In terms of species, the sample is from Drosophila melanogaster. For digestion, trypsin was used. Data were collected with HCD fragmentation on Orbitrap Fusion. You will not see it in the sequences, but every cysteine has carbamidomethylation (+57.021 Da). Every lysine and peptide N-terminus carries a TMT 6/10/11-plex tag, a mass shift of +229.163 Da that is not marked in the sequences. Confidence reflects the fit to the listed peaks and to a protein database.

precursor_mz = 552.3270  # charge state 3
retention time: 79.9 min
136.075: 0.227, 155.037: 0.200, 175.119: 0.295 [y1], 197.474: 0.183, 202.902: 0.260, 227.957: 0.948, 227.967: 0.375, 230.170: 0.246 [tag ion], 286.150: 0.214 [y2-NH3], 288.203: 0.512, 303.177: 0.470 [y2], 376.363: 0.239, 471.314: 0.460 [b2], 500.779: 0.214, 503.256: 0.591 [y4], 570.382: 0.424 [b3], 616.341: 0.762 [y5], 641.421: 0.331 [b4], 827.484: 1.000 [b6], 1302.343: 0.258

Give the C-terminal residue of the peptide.
That is arginine (R).

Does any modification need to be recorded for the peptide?
No modification to report.

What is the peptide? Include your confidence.
* QLVAEGLVLAEQR, probability 99%

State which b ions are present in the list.
b2, b3, b4 and b6.

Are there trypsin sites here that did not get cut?
The peptide contains none.